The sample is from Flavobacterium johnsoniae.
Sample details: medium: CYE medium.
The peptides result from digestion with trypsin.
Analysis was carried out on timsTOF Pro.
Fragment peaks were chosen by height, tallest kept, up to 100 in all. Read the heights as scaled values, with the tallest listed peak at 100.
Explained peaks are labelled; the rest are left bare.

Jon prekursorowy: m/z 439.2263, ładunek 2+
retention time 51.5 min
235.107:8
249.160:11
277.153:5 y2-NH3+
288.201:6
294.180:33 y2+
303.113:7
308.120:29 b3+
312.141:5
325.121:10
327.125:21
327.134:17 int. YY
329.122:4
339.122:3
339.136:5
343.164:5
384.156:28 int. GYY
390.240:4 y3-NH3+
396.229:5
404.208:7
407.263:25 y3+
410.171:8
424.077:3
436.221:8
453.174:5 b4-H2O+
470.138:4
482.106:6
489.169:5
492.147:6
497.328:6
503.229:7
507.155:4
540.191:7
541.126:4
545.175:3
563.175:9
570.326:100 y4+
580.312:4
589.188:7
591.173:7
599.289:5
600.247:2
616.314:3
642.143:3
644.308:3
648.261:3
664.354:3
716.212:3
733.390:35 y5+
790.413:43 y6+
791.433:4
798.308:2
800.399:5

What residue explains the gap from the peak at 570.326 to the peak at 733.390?
Observed 163.064, residue mass 163.063, matched to tyrosine (Y).

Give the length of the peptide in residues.
Peptide length = 7 residues.

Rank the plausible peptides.
  SGYYLFK (prob. 0.99)

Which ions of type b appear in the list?
b3.

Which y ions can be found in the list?
y2, y3, y4, y5 and y6.